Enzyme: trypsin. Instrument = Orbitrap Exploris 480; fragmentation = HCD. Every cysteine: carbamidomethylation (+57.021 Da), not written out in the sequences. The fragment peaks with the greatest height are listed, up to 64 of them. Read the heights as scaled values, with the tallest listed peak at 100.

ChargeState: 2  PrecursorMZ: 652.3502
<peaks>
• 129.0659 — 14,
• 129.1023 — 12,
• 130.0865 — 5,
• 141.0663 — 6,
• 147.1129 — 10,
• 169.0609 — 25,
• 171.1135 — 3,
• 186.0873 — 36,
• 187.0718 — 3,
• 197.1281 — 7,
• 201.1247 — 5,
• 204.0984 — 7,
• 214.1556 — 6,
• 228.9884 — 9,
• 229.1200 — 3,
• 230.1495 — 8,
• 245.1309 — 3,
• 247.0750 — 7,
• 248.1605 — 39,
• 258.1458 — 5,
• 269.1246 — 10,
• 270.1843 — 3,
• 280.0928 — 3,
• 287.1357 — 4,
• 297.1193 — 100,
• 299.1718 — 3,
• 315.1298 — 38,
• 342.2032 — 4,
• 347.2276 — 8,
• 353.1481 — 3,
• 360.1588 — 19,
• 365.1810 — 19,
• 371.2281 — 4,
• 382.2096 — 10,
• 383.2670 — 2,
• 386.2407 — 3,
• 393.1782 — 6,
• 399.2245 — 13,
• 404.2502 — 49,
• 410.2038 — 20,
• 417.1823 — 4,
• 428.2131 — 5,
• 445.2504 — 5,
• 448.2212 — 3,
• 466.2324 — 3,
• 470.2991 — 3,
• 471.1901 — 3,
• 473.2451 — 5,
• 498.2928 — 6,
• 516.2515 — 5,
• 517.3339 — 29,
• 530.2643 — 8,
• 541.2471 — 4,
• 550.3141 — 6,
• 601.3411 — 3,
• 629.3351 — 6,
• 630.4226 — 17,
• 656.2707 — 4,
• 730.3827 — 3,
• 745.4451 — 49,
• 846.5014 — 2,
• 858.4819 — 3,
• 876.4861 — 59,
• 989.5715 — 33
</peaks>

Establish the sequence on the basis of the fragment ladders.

Precursor (2+) at m/z 652.3502: neutral mass 1302.686 Da.

The y-ion series, read from the C-terminus, with a start of 19.018 (water plus a proton):
y1 147.1129: +128.0951 = K
y2 248.1605: +101.0476 = T
y3 347.2276: +99.0671 = V
y4 404.2502: +57.0226 = G
y5 517.3339: +113.0837 = L/I
y6 630.4226: +113.0887 = L/I
y7 745.4451: +115.0225 = D
y8 876.4861: +131.0410 = M
y9 989.5715: +113.0854 = L/I
From the last y ion to the whole peptide (MH+): 314.12 = possibly Q + W

Reading the b ions from the N-terminus, with a proton (1.007) as the start:
b? 187.0718: +186.0645 = possibly W, or A + D, or E + G
b? 315.1298: +128.0580 = Q
b? 428.2131: +113.0833 = L/I

These steps get as far as (186.0645 Da)QLMDLLGVTK, leaving the gaps open. Read L as L or I.

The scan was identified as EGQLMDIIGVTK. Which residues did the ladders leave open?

Gap 186.0645 -> EG (186.064)
Total: 1302.685 Da calculated, 1302.686 Da from the precursor.

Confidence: 99%
Assignments:
147.1129	y1+
248.1605	y2+
347.2276	y3+
404.2502	y4+
517.3339	y5+
630.4226	y6+
745.4451	y7+
876.4861	y8+
989.5715	y9+
187.0718	b2+
315.1298	b3+
428.2131	b4+
129.1023	y1-H2O+
130.0865	y1-NH3+
230.1495	y2-H2O+
386.2407	y4-H2O+
858.4819	y8-H2O+
550.3141	y10-H2O++
169.0609	b2-H2O+
297.1193	b3-H2O+
410.2038	b4-H2O+
541.2471	b5-H2O+
656.2707	b6-H2O+
287.1357	a3+
171.1135	int. IG
186.0873	int. GQ
201.1247	int. VT
229.1200	int. DI
245.1309	int. LM
247.0750	int. MD
258.1458	int. GVT
299.1718	int. GQL
342.2032	int. DII
360.1588	int. LMD
371.2281	int. IGVT
383.2670	int. IIGV
399.2245	int. DIIG
473.2451	int. LMDI